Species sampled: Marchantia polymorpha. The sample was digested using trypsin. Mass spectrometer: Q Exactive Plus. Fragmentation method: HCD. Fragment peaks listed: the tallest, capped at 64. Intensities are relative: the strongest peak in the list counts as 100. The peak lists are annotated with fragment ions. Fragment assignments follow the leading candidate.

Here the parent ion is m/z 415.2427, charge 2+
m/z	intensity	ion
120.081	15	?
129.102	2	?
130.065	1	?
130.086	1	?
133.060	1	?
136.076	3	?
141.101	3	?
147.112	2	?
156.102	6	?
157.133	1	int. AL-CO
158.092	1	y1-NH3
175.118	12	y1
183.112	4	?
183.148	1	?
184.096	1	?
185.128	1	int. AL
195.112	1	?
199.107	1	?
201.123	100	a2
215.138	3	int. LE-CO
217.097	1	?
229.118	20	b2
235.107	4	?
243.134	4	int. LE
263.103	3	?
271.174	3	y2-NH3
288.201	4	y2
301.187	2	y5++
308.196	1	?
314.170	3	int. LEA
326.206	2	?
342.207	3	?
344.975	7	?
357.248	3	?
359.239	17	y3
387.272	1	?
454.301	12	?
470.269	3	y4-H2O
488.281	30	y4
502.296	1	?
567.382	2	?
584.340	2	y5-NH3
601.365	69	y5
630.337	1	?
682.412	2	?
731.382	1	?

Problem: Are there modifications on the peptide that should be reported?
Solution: No reportable modification.

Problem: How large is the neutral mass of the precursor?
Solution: M = (m/z − 1.00728) × 2 = 828.471 Da.

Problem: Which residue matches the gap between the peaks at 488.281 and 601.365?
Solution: The gap equals 113.084 and corresponds to leucine or isoleucine (L/I), which has a residue mass of 113.084.

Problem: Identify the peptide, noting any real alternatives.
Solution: DILEALR [0.99]

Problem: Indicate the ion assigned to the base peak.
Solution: m/z 201.123 corresponds to a2, i.e. the first 2 residues (DI), charge 1+, minus CO.

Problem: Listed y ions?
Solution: y1, y2, y3, y4 and y5.

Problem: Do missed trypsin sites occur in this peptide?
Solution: Count: 0.

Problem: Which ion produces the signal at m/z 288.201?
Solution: You are looking at y2 at m/z 288.201, which corresponds to the last 2 residues (LR), charge 1+.